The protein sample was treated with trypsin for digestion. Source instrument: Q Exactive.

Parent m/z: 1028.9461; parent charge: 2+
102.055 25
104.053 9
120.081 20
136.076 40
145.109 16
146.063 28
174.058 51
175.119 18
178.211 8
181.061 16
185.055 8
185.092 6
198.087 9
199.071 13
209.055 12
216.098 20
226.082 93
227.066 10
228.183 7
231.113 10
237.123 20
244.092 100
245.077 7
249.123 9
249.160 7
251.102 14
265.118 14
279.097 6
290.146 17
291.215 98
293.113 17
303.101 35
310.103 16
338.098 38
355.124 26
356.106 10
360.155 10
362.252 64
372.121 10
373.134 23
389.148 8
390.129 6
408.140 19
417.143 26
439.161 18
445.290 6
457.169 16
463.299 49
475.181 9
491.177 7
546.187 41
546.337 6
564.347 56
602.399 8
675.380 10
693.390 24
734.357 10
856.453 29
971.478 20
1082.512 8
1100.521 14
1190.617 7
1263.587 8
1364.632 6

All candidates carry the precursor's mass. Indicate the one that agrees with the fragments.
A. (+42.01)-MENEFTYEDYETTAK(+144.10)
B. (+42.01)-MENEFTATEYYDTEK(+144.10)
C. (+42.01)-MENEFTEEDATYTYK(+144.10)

Choice A, (+42.01)-MENEFTYEDYETTAK(+144.10). Number of matched b and y ions: 14 for A, 7 for B and 7 for C.

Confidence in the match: almost certain, 99%
Fragment assignments: [(291.215, "y_1"), (362.252, "y_2"), (463.299, "y_3"), (564.347, "y_4"), (693.390, "y_5"), (856.453, "y_6"), (971.478, "y_7"), (1100.521, "y_8"), (1263.587, "y_9"), (1364.632, "y_10"), (174.058, "b_1"), (303.101, "b_2"), (417.143, "b_3"), (546.187, "b_4"), (445.290, "y_3-18"), (546.337, "y_4-18"), (675.380, "y_5-18"), (1082.512, "y_8-18"), (146.063, "a_1"), (389.148, "a_3"), (216.098, "int(EN-28)"), (226.082, "int(EN-18)"), (227.066, "int(ED-18)"), (231.113, "int(FT-18)"), (237.123, "int(TY-28)"), (244.092, "int(EN)"), (245.077, "int(ED)"), (249.123, "int(FT)"), (251.102, "int(DY-28)"), (265.118, "int(TY)"), (279.097, "int(DY)"), (293.113, "int(YE)"), (355.124, "int(ENE-18)"), (373.134, "int(ENE)"), (390.129, "int(YED-18)"), (408.140, "int(YED)"), (102.055, "immonium E"), (104.053, "immonium M"), (120.081, "immonium F"), (136.076, "immonium Y"), (145.109, "tag ion")]